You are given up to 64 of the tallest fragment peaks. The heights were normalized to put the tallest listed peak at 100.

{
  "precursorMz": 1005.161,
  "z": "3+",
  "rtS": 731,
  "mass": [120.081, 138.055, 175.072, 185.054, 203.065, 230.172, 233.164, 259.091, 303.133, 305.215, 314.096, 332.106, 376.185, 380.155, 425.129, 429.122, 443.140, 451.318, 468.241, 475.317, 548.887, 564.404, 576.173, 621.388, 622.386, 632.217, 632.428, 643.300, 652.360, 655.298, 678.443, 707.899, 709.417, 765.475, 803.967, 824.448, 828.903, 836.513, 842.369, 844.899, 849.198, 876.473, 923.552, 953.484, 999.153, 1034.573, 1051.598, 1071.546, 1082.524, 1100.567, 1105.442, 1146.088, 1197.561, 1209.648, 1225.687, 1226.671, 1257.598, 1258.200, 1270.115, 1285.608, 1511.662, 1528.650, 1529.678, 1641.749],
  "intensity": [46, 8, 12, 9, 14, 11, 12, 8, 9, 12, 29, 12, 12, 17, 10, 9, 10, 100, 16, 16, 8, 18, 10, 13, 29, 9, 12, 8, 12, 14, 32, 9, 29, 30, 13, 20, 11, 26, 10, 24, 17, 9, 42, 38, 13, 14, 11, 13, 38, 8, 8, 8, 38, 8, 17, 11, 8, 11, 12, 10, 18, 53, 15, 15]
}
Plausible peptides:
  [TMTpro]-GLFSDEEDSEDLFSSQSASNLK[TMTpro] - confident
Calculated mass: 3012.4697 Da
Matched intensity: 63%
Backbone bonds with an ion: 16 of 21
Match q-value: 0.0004
Protein match: WASH complex subunit 2C (WASHC2C, Q9Y4E1)
Observed mass: 3012.461 Da
Residues whose order the peaks leave open: G1-L2, S9-D11, F13-S15
Assignments: imm. F at 120.081; internal SS at 175.072; internal SD-18 at 185.054; internal SD at 203.065; internal EE at 259.091; intact tag at 305.215; internal SDE-18 at 314.096; internal SDE at 332.106; internal DLF at 376.185; y1 at 451.318; b2 at 475.317; y2 at 564.404; b3 at 622.386; y3 at 678.443; b4 at 709.417; y4 at 765.475; b5 at 824.448; y5 at 836.513; y6 at 923.552; b6 at 953.484; prec-18^3 at 999.153; y7-17 at 1034.573; y7 at 1051.598; b7 at 1082.524; b8 at 1197.561; b11 at 1528.650; b12 at 1641.749

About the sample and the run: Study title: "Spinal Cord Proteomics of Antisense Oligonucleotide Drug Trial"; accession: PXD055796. Sample origin: Homo sapiens. Conditions of this sample: run type: fraction series; material: spinal cord tissue; extract: high-pH reversed-phase peptide fraction; fraction: 62. Cleaved with trypsin. The mass spectrometer used was Orbitrap Astral, with HCD as the fragmentation method.